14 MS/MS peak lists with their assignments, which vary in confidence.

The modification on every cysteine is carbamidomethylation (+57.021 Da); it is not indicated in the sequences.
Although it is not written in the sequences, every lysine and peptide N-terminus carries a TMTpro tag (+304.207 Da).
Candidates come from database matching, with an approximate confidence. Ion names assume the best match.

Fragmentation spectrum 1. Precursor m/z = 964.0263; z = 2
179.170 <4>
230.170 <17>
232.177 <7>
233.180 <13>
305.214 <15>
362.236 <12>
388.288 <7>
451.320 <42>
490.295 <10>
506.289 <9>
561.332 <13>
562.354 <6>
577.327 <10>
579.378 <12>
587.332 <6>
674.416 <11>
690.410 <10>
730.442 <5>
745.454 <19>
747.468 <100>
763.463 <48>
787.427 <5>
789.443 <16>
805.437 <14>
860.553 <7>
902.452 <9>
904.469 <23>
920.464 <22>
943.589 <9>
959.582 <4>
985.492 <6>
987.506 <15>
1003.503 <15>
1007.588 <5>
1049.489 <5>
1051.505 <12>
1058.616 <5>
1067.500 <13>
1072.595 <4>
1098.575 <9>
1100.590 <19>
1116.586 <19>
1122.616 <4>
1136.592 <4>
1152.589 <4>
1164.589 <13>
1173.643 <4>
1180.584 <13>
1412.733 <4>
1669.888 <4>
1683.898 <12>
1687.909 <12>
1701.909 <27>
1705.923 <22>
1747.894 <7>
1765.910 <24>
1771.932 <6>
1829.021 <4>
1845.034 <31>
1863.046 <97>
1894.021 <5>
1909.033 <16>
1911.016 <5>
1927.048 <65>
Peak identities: -
Best candidate: none found

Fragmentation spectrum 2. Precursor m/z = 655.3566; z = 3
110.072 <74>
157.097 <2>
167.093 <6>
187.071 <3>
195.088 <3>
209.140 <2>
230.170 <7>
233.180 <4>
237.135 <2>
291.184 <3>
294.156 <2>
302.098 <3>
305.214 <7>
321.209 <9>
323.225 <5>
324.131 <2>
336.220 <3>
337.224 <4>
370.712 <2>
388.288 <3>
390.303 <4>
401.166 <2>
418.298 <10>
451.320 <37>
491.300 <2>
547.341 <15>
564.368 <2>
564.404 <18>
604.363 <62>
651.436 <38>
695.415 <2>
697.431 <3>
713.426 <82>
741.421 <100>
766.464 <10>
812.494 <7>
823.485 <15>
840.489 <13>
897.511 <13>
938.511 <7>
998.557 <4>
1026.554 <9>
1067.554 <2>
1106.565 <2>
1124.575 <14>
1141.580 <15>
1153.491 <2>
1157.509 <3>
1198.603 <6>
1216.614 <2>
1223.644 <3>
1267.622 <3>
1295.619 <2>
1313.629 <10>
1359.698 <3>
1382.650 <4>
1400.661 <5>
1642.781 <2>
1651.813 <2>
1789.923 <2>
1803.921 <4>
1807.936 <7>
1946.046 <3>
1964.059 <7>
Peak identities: -
Best candidate: not identified

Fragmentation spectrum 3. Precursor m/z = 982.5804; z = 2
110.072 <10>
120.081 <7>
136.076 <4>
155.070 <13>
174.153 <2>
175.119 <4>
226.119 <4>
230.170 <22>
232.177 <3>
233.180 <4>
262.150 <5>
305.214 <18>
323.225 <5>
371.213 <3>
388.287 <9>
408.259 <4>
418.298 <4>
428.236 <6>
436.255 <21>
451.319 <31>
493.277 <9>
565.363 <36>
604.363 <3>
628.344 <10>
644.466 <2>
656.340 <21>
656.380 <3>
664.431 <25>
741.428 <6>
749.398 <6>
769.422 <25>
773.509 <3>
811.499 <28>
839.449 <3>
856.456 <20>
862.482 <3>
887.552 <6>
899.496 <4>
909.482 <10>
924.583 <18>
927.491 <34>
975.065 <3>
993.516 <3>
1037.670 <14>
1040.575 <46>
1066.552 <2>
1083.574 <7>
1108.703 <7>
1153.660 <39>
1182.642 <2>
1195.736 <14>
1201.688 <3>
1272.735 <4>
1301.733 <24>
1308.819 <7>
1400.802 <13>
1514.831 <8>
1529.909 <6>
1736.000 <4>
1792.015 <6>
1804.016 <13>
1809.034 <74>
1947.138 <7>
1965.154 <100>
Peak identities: 451.319 [y1 +K], 565.363 [y2 +N], 664.431 [y3 +V], 811.499 [y4 +F], 924.583 [y5 +L], 1037.670 [y6 +L], 1108.703 [y7 +A], 1195.736 [y8 +S], 1308.819 [y9 +L], 436.255 [b1 +M], 493.277 [b2 +G], 656.340 [b3 +Y], 769.422 [b4 +L], 856.456 [b5 +S], 927.491 [b6 +A], 1040.575 [b7 +L], 1153.660 [b8 +L], 909.482 [b6-H2O], 408.259 [a1], 628.344 [a3], 741.428 [a4], 899.496 [a6], 120.081 [imm. F], 136.076 [imm. Y], 305.214 [intact tag]
Best candidate: MGYLSALLFVNK
Confidence: very strong

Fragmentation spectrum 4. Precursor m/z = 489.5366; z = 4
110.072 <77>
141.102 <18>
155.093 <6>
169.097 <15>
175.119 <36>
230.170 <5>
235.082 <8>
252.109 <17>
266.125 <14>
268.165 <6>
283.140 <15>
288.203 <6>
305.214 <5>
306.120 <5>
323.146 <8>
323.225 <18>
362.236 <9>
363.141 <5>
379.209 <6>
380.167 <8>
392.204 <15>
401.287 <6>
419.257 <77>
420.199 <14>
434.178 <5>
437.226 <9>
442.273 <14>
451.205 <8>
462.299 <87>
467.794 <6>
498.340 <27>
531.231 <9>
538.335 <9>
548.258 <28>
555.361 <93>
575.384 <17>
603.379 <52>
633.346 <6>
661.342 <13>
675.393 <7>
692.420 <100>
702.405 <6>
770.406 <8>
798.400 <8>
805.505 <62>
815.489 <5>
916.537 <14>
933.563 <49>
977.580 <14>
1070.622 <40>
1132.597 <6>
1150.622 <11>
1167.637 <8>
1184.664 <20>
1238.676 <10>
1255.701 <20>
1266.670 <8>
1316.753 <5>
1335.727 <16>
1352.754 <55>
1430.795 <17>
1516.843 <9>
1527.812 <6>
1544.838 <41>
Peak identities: 175.119 [y1 +R], 288.203 [y2 +L], 401.287 [y3 +L], 498.340 [y4 +P], 555.361 [y5 +G], 692.420 [y6 +H], 805.505 [y7 +I], 933.563 [y8 +Q], 1070.622 [y9 +H], 1184.664 [y10 +N], 1255.701 [y11 +A], 1352.754 [y12 +P], 362.236 [b1 +G], 419.257 [b2 +G], 603.379 [b4 +AL], 1150.622 [b9], 538.335 [y5-NH3], 675.393 [y6-NH3], 916.537 [y8-NH3], 1167.637 [y10-NH3], 1238.676 [y11-NH3], 1335.727 [y12-NH3], 462.299 [a3], 575.384 [a4], 141.102 [int PA-CO], 169.097 [int PA], 252.109 [int NH], 266.125 [int HQ], 268.165 [int GPL], 283.140 [int PAN], 323.146 [int ANH], 379.209 [int HQI], 380.167 [int NHQ], 420.199 [int PANH], 451.205 [int ANHQ], 548.258 [int PANHQ], 661.342 [int PANHQI], 110.072 [imm. H], 305.214 [intact tag]
Best candidate: GGALPANHQIHGPLLR
Confidence: very strong

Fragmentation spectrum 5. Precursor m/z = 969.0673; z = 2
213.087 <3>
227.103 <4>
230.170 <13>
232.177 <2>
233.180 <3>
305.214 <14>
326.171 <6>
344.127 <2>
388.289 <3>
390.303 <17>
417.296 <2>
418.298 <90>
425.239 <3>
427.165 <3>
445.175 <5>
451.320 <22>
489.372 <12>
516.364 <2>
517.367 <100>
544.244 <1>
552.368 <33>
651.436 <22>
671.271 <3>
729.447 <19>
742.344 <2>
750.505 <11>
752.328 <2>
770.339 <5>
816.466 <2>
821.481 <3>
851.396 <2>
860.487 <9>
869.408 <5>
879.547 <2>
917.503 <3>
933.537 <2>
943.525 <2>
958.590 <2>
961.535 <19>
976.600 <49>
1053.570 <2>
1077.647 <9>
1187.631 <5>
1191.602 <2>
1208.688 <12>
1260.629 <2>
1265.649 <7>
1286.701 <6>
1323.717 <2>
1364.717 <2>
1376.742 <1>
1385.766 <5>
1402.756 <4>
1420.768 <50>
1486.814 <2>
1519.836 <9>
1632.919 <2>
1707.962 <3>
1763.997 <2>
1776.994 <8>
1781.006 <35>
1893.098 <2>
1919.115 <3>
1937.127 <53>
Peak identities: 451.320 [y1 +K], 552.368 [y2 +T], 651.436 [y3 +V], 750.505 [y4 +V], 879.547 [y5 +E], 976.600 [y6 +P], 1077.647 [y7 +T], 1208.688 [y8 +M], 1323.717 [y9 +D], 1420.768 [y10 +P], 1519.836 [y11 +V], 418.298 [b1 +L], 517.367 [b2 +V], 729.447 [b4 +PD], 860.487 [b5 +M], 961.535 [b6 +T], 1187.631 [b8 +PE], 1286.701 [b9 +V], 1385.766 [b10 +V], 1486.814 [b11 +T], 958.590 [y6-H2O], 1402.756 [y10-H2O], 943.525 [b6-H2O], 390.303 [a1], 489.372 [a2], 933.537 [a6], 1937.127 [parent], 213.087 [int PD], 227.103 [int PE], 326.171 [int PEV], 344.127 [int PDM], 425.239 [int PEVV], 445.175 [int PDMT], 671.271 [int PDMTPE], 305.214 [intact tag]
Best candidate: LVPDMTPEVVTK
Confidence: very strong

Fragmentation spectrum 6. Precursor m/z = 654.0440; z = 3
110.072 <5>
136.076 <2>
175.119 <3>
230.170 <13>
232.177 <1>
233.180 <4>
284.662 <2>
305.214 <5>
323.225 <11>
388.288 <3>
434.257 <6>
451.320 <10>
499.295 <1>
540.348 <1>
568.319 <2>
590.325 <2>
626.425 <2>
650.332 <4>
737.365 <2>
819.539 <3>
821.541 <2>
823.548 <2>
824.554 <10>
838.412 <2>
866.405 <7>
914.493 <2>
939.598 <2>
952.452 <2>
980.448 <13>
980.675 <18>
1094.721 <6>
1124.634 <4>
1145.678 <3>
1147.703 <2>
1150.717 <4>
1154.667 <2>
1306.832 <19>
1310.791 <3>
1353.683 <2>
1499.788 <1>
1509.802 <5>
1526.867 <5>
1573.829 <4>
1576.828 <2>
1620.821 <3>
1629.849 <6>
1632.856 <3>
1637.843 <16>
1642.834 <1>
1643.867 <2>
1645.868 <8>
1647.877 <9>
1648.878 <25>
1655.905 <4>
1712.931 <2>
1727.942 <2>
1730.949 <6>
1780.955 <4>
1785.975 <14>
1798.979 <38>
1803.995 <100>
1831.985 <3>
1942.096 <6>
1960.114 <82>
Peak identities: 451.320 [y1 +K], 980.675 [y3 +PK], 1094.721 [y4 +N], 1310.791 [y6 +SE], 1526.867 [y8 +SE], 434.257 [b1 +E], 650.332 [b3 +SE], 737.365 [b4 +S], 866.405 [b5 +E], 980.448 [b6 +N], 1509.802 [b8 +PK], 838.412 [a5], 952.452 [a6], 1960.114 [parent], 305.214 [intact tag]
Best candidate: ESESENPKK
Confidence: strong

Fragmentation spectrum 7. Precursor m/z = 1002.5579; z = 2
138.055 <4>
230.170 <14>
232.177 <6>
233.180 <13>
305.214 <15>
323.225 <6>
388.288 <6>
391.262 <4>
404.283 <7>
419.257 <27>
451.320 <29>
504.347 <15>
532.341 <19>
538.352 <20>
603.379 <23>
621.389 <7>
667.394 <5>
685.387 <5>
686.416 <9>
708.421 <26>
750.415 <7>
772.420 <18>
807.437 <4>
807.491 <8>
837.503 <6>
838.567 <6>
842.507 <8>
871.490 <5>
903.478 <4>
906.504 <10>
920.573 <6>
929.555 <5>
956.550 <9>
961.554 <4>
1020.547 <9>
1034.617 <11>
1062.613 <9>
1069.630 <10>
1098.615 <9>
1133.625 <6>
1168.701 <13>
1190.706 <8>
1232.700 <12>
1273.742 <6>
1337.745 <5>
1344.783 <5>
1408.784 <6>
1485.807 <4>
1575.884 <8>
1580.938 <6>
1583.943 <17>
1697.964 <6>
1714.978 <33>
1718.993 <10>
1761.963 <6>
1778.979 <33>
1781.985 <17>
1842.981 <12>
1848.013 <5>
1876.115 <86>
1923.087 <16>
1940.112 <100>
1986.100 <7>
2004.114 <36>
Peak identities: 451.320 [y1 +K], 538.352 [y2 +S], 685.387 [y3 +M(+15.99)], 772.420 [y4 +S], 871.490 [y5 +V], 1098.615 [y7 +NL], 419.257 [b1 +N], 532.341 [b2 +I], 603.379 [b3 +A], 750.415 [b4 +M(+15.99)], 807.437 [b5 +G], 906.504 [b6 +V], 1020.547 [b7 +N], 1133.625 [b8 +L], 1232.700 [b9 +V], 621.389 [y3-CH4SO], 708.421 [y4-CH4SO], 807.491 [y5-CH4SO], 920.573 [y6-CH4SO], 1034.617 [y7-CH4SO], 1190.706 [y9-CH4SO], 1337.745 [y10-CH4SO], 1408.784 [y11-CH4SO], 686.416 [b4-CH4SO], 842.507 [b6-CH4SO], 956.550 [b7-CH4SO], 1069.630 [b8-CH4SO], 1168.701 [b9-CH4SO], 391.262 [a1], 504.347 [a2], 2004.114 [parent], 305.214 [intact tag]
Best candidate: NIAM(+15.99)GVNLVSM(+15.99)SK
Confidence: very strong

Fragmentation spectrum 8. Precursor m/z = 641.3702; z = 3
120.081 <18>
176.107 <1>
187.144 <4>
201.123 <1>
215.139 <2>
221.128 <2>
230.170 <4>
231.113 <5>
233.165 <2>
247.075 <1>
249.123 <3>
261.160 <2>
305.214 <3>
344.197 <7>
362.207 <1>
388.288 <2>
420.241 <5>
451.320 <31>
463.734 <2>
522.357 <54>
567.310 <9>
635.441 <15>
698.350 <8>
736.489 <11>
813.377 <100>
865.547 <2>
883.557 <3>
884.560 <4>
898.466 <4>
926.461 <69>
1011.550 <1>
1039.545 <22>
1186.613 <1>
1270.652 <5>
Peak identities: 451.320 [y1 +K], 522.357 [y2 +A], 635.441 [y3 +L], 736.489 [y4 +T], 883.557 [y5 +F], 420.241 [b1 +D], 567.310 [b2 +F], 698.350 [b3 +M], 813.377 [b4 +D], 926.461 [b5 +I], 1039.545 [b6 +I], 1186.613 [b7 +F], 865.547 [y5-H2O], 898.466 [a5], 1011.550 [a6], 187.144 [int TL-CO], 215.139 [int TL], 221.128 [int FT-CO], 231.113 [int FT-H2O], 233.165 [int IF-CO], 247.075 [int MD], 249.123 [int FT], 261.160 [int IF], 344.197 [int IFT-H2O], 362.207 [int IFT], 120.081 [imm. F], 305.214 [intact tag]
Best candidate: DFMDIIFTLAK
Confidence: very strong

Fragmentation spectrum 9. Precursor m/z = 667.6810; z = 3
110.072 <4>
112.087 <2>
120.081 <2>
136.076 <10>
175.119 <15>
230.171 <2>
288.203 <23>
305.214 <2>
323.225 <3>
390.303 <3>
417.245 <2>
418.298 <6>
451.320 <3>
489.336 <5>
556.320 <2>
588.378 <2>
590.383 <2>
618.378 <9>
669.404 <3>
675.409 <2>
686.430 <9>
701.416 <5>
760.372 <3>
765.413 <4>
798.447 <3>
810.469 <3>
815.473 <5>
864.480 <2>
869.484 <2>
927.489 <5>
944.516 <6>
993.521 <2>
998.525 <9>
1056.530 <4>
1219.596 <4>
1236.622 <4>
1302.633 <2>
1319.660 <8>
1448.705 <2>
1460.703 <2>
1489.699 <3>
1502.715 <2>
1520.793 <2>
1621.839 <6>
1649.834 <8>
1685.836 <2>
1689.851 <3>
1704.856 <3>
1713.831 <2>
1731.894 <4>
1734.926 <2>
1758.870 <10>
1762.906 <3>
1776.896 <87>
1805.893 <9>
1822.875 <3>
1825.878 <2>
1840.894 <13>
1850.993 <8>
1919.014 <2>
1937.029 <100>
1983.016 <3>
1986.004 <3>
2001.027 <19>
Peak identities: 175.119 [y1 +R], 288.203 [y2 +L], 417.245 [y3 +E], 686.430 [y5 +LR], 815.473 [y6 +E], 944.516 [y7 +E], 1236.622 [y9 +YE], 418.298 [b1 +I], 489.336 [b2 +A], 618.378 [b3 +E], 765.413 [b4 +M(+15.99)], 1713.831 [b11], 556.320 [y4-NH3], 669.404 [y5-NH3], 798.447 [y6-NH3], 927.489 [y7-NH3], 1056.530 [y8-NH3], 1219.596 [y9-NH3], 1319.660 [y10-CH4SO], 1448.705 [y11-CH4SO], 701.416 [b4-CH4SO], 864.480 [b5-CH4SO], 993.521 [b6-CH4SO], 1520.793 [b10-CH4SO], 1649.834 [b11-CH4SO], 390.303 [a1], 590.383 [a3], 1685.836 [a11], 2001.027 [parent], 112.087 [imm. R-NH3], 136.076 [imm. Y], 305.214 [intact tag]
Best candidate: IAEM(+15.99)YEEELRELR
Confidence: very strong

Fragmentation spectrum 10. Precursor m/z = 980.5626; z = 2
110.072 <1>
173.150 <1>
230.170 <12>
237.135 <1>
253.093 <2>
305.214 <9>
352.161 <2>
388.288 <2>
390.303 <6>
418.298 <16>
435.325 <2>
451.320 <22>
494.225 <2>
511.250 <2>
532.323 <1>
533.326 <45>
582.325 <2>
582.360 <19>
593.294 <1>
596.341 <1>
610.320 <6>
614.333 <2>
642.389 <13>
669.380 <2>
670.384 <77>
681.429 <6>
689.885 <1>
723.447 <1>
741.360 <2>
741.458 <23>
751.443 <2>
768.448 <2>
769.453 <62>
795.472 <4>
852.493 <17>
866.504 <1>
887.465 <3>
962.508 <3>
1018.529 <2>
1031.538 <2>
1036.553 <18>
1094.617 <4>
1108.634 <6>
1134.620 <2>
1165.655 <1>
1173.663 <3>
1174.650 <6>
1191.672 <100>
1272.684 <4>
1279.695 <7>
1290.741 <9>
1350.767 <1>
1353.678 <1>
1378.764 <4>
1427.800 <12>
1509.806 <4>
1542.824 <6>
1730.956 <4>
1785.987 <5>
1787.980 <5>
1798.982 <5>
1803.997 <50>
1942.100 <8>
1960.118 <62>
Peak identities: 451.320 [y1 +K], 582.360 [y2 +M], 681.429 [y3 +V], 795.472 [y4 +N], 852.493 [y5 +G], 1094.617 [y7 +LE], 1191.672 [y8 +P], 596.341 [y8++], 1290.741 [y9 +V], 1427.800 [y10 +H], 1542.824 [y11 +D], 418.298 [b1 +I], 533.326 [b2 +D], 670.384 [b3 +H], 769.453 [b4 +V], 866.504 [b5 +P], 1108.634 [b7 +LE], 1165.655 [b8 +G], 1279.695 [b9 +N], 1378.764 [b10 +V], 689.885 [b10++], 1509.806 [b11 +M], 1173.663 [y8-H2O], 1174.650 [y8-NH3], 751.443 [b4-H2O], 390.303 [a1], 642.389 [a3], 741.458 [a4], 1350.767 [a10], 1960.118 [parent], 237.135 [int HV], 253.093 [int DH], 352.161 [int DHV], 511.250 [int PLEGN], 610.320 [int PLEGNV], 110.072 [imm. H], 305.214 [intact tag]
Best candidate: IDHVPLEGNVMK
Confidence: very strong

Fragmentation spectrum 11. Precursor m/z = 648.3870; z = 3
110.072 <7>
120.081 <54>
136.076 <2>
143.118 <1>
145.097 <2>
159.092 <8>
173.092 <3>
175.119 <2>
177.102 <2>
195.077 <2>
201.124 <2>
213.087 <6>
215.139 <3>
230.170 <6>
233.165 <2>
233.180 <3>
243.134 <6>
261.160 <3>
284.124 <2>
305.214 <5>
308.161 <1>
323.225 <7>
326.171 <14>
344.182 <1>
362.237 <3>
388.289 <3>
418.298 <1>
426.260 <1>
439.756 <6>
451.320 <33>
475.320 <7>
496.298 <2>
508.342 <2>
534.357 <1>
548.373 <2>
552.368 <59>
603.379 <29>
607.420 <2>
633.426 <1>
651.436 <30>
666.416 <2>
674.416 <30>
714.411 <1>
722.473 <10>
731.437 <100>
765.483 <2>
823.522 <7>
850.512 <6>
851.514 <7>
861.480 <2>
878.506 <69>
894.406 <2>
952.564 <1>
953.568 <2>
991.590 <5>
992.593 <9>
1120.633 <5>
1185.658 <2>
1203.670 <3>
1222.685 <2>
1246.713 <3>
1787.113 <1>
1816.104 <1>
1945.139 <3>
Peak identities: 451.320 [y1 +K], 552.368 [y2 +T], 651.436 [y3 +V], 722.473 [y4 +A], 823.522 [y5 +T], 952.564 [y6 +E], 362.237 [b1 +G], 475.320 [b2 +L], 603.379 [b3 +Q], 674.416 [b4 +A], 731.437 [b5 +G], 878.506 [b6 +F], 991.590 [b7 +L], 1120.633 [b8 +E], 534.357 [y2-H2O], 633.426 [y3-H2O], 714.411 [b5-NH3], 861.480 [b6-NH3], 1203.670 [b9-H2O], 850.512 [a6], 145.097 [int TA-CO], 173.092 [int TA], 201.124 [int VT], 215.139 [int LE-CO], 233.165 [int FL-CO], 243.134 [int LE], 261.160 [int FL], 326.171 [int LET-H2O], 344.182 [int LET], 120.081 [imm. F], 305.214 [intact tag], 953.568 [y6 iso1]
Best candidate: GLQAGFLETAVTK
Confidence: very strong

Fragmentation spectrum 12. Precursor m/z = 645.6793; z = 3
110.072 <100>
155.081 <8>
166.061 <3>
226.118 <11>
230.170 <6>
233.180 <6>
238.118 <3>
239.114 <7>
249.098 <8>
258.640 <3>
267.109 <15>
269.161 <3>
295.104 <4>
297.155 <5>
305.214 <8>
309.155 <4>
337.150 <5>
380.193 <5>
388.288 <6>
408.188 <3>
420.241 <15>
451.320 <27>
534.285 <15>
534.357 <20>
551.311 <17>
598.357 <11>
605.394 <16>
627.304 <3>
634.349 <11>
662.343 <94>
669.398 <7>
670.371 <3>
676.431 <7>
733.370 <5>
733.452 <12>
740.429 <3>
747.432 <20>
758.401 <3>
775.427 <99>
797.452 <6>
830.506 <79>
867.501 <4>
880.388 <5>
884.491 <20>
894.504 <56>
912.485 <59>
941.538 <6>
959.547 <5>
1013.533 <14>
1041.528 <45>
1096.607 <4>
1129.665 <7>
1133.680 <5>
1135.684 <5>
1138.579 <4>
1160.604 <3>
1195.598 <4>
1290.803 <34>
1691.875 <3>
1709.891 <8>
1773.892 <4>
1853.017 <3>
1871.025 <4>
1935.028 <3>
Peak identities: 451.320 [y1 +K], 598.357 [y2 +M(+15.99)], 669.398 [y3 +A], 740.429 [y4 +A], 797.452 [y5 +G], 894.504 [y6 +P], 1160.604 [y8 +HE], 758.401 [y11++ +NQI], 420.241 [b1 +D], 534.285 [b2 +N], 662.343 [b3 +Q], 775.427 [b4 +I], 912.485 [b5 +H], 1041.528 [b6 +E], 1138.579 [b7 +P], 1195.598 [b8 +G], 534.357 [y2-CH4SO], 605.394 [y3-CH4SO], 676.431 [y4-CH4SO], 733.452 [y5-CH4SO], 830.506 [y6-CH4SO], 959.547 [y7-CH4SO], 1096.607 [y8-CH4SO], 634.349 [a3], 747.432 [a4], 884.491 [a5], 1013.533 [a6], 1935.028 [parent], 155.081 [int PG], 226.118 [int PGA], 239.114 [int HE-CO], 249.098 [int HE-H2O], 267.109 [int HE], 297.155 [int PGAA], 380.193 [int IHE], 110.072 [imm. H], 305.214 [intact tag]
Best candidate: DNQIHEPGAAM(+15.99)K
Confidence: very strong

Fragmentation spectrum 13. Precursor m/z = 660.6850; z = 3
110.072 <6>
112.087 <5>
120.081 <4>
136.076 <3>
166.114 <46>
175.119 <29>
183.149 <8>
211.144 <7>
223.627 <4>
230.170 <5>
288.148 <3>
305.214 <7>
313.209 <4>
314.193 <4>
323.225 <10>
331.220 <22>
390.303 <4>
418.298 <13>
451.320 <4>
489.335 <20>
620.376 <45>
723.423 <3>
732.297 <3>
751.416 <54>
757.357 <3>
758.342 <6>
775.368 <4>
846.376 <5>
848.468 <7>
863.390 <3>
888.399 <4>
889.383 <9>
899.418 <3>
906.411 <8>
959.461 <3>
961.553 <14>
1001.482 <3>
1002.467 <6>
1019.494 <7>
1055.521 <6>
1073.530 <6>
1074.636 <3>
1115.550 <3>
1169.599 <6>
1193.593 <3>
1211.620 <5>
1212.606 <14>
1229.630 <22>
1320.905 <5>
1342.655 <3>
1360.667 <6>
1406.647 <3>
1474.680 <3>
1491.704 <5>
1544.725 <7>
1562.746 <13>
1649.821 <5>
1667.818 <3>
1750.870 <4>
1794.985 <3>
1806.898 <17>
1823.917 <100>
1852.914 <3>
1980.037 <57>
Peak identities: 175.119 [y1 +R], 331.220 [y2 +R], 166.114 [y2++], 223.627 [y3++ +D], 288.148 [y4++ +E], 775.368 [y6 +AE], 906.411 [y7 +M], 1019.494 [y8 +L], 1229.630 [y10 +PL], 1360.667 [y11 +M], 1491.704 [y12 +M], 1562.746 [y13 +A], 418.298 [b1 +I], 489.335 [b2 +A], 620.376 [b3 +M], 751.416 [b4 +M], 848.468 [b5 +P], 961.553 [b6 +L], 1074.636 [b7 +L], 1649.821 [b12], 313.209 [y2-H2O], 314.193 [y2-NH3], 757.357 [y6-H2O], 758.342 [y6-NH3], 888.399 [y7-H2O], 889.383 [y7-NH3], 1001.482 [y8-H2O], 1002.467 [y8-NH3], 1115.550 [y9-NH3], 1211.620 [y10-H2O], 1212.606 [y10-NH3], 1342.655 [y11-H2O], 1474.680 [y12-NH3], 1544.725 [y13-H2O], 390.303 [a1], 723.423 [a4], 1980.037 [parent], 183.149 [int PL-CO], 211.144 [int PL], 112.087 [imm. R-NH3], 305.214 [intact tag]
Best candidate: IAMMPLLMAEEDRR
Confidence: very strong

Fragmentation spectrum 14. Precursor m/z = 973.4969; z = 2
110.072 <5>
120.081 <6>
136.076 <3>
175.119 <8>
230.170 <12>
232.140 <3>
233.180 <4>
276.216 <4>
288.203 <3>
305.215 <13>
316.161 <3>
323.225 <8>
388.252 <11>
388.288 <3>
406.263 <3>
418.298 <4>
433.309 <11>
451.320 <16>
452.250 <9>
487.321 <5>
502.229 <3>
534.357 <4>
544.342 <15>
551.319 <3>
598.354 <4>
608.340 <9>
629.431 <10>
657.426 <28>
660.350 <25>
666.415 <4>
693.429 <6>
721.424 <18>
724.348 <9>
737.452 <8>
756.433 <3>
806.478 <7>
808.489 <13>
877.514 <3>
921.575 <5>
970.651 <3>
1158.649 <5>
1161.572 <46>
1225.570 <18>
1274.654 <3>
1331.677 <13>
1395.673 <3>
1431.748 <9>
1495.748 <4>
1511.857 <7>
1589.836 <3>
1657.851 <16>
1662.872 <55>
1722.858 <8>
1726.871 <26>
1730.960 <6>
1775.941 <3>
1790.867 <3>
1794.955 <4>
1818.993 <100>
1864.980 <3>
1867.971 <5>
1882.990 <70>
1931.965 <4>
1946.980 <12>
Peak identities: 175.119 [y1 +R], 232.140 [y2 +G], 724.348 [y6], 1225.570 [y11], 1395.673 [y13 +GI], 452.250 [b1 +M(+15.99)], 551.319 [b2 +V], 608.340 [b3 +G], 721.424 [b4 +I], 316.161 [y3-NH3], 660.350 [y6-CH4SO], 1161.572 [y11-CH4SO], 1274.654 [y12-CH4SO], 1331.677 [y13-CH4SO], 487.321 [b2-CH4SO], 544.342 [b3-CH4SO], 657.426 [b4-CH4SO], 1158.649 [b9-CH4SO], 693.429 [a4], 120.081 [imm. F], 305.215 [intact tag]
Best candidate: M(+15.99)VGIPAAFDM(+15.99)MLTGR
Confidence: weak
Other possibilities: M(+15.99)VGIPAAFDMM(+15.99)LTGR - weak

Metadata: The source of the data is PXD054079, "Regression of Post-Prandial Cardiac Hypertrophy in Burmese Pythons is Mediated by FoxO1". The sample material stems from Python bivittatus. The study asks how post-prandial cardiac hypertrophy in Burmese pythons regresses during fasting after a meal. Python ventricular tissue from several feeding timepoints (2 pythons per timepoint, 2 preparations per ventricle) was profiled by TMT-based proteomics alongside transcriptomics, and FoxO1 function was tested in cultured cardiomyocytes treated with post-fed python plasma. Digest: trypsin. The spectra were recorded on Q Exactive HF-X. Processing: isotope clusters collapsed and converted to charge 1; other peaks left as measured.